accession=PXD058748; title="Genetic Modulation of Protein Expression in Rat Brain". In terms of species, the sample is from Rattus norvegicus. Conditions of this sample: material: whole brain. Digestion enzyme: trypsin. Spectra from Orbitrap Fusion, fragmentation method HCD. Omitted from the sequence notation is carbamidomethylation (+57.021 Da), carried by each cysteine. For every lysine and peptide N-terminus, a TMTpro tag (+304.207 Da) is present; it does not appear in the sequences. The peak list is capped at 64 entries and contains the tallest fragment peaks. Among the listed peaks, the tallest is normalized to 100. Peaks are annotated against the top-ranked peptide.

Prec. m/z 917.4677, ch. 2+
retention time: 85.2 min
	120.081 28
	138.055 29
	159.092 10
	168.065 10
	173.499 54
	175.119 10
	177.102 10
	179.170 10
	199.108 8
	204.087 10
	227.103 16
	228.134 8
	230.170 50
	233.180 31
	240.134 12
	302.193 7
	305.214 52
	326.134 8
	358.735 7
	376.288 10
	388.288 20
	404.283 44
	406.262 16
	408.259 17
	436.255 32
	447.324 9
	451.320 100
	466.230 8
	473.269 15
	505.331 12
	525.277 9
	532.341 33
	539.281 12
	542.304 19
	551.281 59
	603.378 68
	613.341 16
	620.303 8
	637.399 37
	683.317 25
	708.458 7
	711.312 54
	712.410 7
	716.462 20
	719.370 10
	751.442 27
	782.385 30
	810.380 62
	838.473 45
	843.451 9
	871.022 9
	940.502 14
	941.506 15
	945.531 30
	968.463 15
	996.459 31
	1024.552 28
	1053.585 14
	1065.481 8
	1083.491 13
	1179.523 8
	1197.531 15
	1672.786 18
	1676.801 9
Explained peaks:
Imm-W 159.092
tag ion 305.214
a1 408.259
b1 436.255
y1 451.320
b2 551.281
y2 637.399
a3 683.317
b3 711.312
y3 751.442
a4 782.385
b4 810.380
y4 838.473
a5 968.463
b5 996.459
y5 1024.552
b6-H2O 1065.481
b6 1083.491
b7-H2O 1179.523
b7 1197.531
Candidate sequences:
- MDCVWSNWK: 0.99
Mods: only the fixed ones | Molecular formula: C70[13C]14H126N16[15N]4O21S2 | Calculated monoisotopic mass: 1832.9199 Da | Backbone bonds with an ion: 8 of 8 | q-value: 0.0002 | From protein: Isoform RTN1-S of Reticulon-1 (Rtn1, Q64548-2) | Protein's organism: Rattus norvegicus